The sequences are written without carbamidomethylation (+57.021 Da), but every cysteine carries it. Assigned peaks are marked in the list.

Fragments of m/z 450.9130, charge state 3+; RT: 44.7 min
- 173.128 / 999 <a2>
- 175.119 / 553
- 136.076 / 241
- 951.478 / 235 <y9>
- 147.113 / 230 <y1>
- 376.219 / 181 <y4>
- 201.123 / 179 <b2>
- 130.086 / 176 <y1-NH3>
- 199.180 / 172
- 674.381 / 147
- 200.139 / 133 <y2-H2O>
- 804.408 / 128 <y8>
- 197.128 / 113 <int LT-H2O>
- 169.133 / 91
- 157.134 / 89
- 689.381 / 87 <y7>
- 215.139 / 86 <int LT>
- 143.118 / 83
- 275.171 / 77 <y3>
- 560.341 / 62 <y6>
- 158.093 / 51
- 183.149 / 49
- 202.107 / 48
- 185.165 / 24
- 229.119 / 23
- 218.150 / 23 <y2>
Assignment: SIAKFDQ[Deamidated]ALTGAK
Match confidence: very strong
Chemical formula: C60H99N15O20
Intensity explained: 63%
Order not fixed by the main ion series: S1-I2, A3-K4, A8-L9

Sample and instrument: Protease for the digest: trypsin. Analysis was carried out on Q Exactive.